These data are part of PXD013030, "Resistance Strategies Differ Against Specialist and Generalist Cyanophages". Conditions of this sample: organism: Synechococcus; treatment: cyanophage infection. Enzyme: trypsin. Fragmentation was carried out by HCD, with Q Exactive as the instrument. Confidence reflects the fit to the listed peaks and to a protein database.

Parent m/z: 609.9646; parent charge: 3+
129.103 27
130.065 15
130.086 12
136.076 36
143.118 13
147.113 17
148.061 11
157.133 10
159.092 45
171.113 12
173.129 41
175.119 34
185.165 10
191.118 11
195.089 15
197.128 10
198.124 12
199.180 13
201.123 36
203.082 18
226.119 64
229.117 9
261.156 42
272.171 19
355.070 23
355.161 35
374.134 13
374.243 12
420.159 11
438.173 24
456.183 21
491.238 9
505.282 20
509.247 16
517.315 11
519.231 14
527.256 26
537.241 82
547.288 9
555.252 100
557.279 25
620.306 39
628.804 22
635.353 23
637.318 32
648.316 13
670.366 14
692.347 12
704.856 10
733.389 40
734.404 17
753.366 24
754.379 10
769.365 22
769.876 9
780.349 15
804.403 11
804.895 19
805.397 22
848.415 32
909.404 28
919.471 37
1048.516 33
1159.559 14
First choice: HGSSSVPQEWLDMINK 99%
Modified residues: none
Formula: C79H122N22O26S
Precursor mass error: +5.4 ppm
Specificity: one end was not made by the enzyme
Identified fragments: {"147.113": "y1", "261.156": "y2", "374.243": "y3", "505.282": "y4", "620.306": "y5", "733.389": "y6", "919.471": "y7", "1048.516": "y8", "637.318": "y10++", "195.089": "b2", "456.183": "b5", "555.252": "b6", "909.404": "b9", "129.103": "y1-H2O", "130.086": "y1-NH3", "1159.559": "y9-NH3", "628.804": "y10-NH3++", "438.173": "b5-H2O", "537.241": "b6-H2O", "527.256": "a6", "197.128": "int. VP", "198.124": "int. PQ-CO", "201.123": "int. LD-CO", "226.119": "int. PQ", "229.117": "int. LD", "355.161": "int. PQE", "159.092": "immonium W"}